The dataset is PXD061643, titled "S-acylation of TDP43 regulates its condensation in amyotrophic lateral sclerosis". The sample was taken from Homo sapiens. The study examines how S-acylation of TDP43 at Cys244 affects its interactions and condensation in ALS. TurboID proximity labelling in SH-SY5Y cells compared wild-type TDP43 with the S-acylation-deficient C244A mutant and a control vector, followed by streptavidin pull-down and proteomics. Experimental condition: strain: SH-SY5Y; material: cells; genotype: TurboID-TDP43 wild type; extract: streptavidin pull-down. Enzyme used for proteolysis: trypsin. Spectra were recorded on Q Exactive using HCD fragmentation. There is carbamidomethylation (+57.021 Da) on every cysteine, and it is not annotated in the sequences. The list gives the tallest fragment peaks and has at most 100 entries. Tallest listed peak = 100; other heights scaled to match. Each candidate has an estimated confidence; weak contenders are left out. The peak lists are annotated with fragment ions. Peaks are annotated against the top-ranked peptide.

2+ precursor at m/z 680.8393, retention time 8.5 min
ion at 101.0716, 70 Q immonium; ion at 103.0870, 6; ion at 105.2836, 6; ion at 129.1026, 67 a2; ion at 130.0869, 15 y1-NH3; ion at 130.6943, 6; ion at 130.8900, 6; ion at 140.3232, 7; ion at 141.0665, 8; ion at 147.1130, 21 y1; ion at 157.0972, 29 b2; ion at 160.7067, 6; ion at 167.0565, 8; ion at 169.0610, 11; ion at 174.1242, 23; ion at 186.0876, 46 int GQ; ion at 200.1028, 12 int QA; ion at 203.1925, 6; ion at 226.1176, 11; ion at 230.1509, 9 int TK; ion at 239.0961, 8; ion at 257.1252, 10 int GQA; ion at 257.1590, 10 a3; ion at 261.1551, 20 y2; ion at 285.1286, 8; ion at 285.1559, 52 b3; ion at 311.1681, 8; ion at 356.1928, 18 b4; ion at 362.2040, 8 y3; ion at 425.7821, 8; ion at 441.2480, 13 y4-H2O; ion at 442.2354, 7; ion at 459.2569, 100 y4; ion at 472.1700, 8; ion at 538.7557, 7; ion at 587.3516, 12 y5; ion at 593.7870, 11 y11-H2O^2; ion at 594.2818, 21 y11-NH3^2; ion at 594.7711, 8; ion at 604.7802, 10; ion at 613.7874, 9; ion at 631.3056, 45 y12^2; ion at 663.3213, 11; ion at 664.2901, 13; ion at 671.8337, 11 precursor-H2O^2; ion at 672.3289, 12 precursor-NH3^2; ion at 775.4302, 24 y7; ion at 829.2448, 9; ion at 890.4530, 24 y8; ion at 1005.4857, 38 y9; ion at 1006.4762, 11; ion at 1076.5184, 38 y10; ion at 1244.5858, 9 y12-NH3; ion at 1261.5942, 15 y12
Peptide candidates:
- VGQADDSTKPTNK (prob. 99%)
Mods: none
Elemental formula: C55H93N17O23
Monoisotopic mass: 1359.6630 Da
Mass error: +0.8 ppm
Intensity explained: 77%
Bonds covered: 11 of 12
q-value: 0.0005
From protein: Nuclear pore complex protein Nup214 (NUP214, P35658)
Precursor neutral mass: 1359.664 Da
Residues whose order the peaks leave open: S7-T8